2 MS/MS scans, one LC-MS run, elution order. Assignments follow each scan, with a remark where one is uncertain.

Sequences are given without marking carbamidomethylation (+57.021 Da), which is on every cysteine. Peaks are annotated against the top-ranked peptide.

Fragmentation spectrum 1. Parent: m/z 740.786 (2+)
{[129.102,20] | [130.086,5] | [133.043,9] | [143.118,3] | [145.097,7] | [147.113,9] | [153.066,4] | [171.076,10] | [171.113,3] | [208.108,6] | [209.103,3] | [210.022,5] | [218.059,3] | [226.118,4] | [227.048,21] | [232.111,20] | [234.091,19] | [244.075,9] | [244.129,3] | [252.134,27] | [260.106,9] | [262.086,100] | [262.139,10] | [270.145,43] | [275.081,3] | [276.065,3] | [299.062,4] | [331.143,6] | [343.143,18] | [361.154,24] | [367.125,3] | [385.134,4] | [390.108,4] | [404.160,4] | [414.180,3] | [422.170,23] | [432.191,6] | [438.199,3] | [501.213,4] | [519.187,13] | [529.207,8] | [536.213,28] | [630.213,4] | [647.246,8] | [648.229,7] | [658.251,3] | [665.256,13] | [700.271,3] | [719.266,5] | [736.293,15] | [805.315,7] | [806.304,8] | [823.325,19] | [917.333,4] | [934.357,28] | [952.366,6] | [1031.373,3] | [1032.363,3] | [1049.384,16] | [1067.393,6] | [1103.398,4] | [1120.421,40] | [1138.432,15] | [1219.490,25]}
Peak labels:
147.113: y(1)
262.139: y(2)
422.170: y(3)
536.213: y(4)
665.256: y(5)
736.293: y(6)
823.325: y(7)
952.366: y(8)
1049.384: y(9)
1120.421: y(10)
1219.490: y(11)
262.086: b(2)
361.154: b(3)
432.191: b(4)
529.207: b(5)
658.251: b(6)
129.102: y(1)-H2O
130.086: y(1)-NH3
244.129: y(2)-H2O
404.160: y(3)-H2O
519.187: y(4)-NH3
647.246: y(5)-H2O
648.229: y(5)-NH3
719.266: y(6)-NH3
805.315: y(7)-H2O
806.304: y(7)-NH3
934.357: y(8)-H2O
1031.373: y(9)-H2O
1032.363: y(9)-NH3
1103.398: y(10)-NH3
244.075: b(2)-H2O
343.143: b(3)-H2O
414.180: b(4)-H2O
234.091: a(2)
501.213: a(5)
143.118: int. VA-CO
171.113: int. VA
232.111: int. CV-CO
260.106: int. CV
275.081: int. NC
276.065: int. CD
331.143: int. CVA
385.134: int. AD[Dehydrated]ES
390.108: int. NCD
133.043: imm(C(cam))
Interpretation: TCVAD[Dehydrated]ESAENCDK
Conf.: likely
Other candidates: TCVADE[Dehydrated]SAENCDK (long shot)
Protein: Albumin (ALB, P02768)

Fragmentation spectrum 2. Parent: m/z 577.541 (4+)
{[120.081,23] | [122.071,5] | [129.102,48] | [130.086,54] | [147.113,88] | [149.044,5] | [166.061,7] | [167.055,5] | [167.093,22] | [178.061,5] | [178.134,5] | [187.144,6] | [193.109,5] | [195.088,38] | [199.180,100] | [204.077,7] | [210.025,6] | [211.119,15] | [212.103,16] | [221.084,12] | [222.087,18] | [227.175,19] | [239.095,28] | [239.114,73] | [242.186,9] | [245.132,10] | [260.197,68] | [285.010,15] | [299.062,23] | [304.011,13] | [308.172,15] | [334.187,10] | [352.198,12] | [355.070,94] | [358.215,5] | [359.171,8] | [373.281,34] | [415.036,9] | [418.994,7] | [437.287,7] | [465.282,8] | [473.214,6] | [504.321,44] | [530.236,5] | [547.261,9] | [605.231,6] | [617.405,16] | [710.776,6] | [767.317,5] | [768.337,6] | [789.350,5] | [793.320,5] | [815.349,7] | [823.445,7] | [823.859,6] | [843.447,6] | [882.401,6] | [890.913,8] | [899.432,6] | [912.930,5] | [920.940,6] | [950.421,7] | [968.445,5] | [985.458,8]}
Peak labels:
147.113: y(1)
260.197: y(2)
373.281: y(3)
187.144: y(3)(2+)
504.321: y(4)
617.405: y(5)
985.458: y(8)
227.175: b(2)
465.282: b(4)
823.445: b(7)
129.102: y(1)-H2O
130.086: y(1)-NH3
242.186: y(2)-H2O
912.930: y(16)-H2O(2+)
199.180: a(2)
437.287: a(4)
211.119: int. TH-CO
212.103: int. PN
239.114: int. TH
245.132: int. IM
334.187: int. ITH-H2O
352.198: int. ITH
358.215: int. IML
359.171: int. PNF
473.214: int. PNFN
530.236: int. PNFNG
120.081: imm(F)
Interpretation: IITHPNFNGNTLDNDIMLIK plus an aluminium ion in place of three protons (+23.958 Da), site not determined
Conf.: toss-up

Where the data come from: The sample under study is from Homo sapiens. Conditions of this sample: material: oocyte (single cell); time: metaphase II; treatment: in vivo maturation. The digestion used trypsin. Fragmentation: HCD; instrument: Q Exactive HF.